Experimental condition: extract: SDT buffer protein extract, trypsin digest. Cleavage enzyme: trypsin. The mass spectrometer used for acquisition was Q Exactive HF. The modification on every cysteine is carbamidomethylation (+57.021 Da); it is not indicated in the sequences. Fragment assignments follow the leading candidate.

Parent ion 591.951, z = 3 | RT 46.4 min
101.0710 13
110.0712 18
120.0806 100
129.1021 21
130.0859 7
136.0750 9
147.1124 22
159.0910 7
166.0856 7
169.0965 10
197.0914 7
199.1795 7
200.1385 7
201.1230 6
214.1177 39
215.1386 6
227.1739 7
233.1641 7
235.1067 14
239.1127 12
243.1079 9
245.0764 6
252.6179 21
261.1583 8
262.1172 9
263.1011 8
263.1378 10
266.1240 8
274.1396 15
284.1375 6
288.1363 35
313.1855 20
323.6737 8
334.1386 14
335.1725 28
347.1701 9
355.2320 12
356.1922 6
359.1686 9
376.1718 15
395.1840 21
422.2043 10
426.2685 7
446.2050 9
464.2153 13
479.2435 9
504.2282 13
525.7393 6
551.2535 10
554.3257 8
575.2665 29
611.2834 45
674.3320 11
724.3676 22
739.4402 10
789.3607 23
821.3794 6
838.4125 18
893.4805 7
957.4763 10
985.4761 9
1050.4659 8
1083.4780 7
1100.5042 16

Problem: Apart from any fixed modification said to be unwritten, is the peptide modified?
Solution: Nope.

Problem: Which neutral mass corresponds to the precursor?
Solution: Taking the proton mass 1.00728 off the m/z and then multiplying by 3 gives 1772.831 Da.

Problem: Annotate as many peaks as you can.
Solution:
imm Q 101.0710
imm H 110.0712
imm F 120.0806
y1-H2O 129.1021
y1-NH3 130.0859
y1 147.1124
int. IF-CO 233.1641
int. DF-CO 235.1067
b2 239.1127
b4^2+ 252.6179
int. IF 261.1583
int. FN 262.1172
int. DF 263.1011
int. HQ 266.1240
b5^2+ 288.1363
int. FEG 334.1386
y3 335.1725
b3 376.1718
b7^2+ 395.1840
y4-H2O 446.2050
y4 464.2153
b4 504.2282
b9^2+ 525.7393
b5 575.2665
y5 611.2834
b6 674.3320
y6 724.3676
b7 789.3607
y7-NH3 821.3794
y7 838.4125
y8 985.4761
b9 1050.4659
y9-NH3 1083.4780
y9 1100.5042

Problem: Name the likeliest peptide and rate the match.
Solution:
- THHQAVDFNIFEGMK (confidence 0.99)

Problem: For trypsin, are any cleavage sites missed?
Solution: No, none.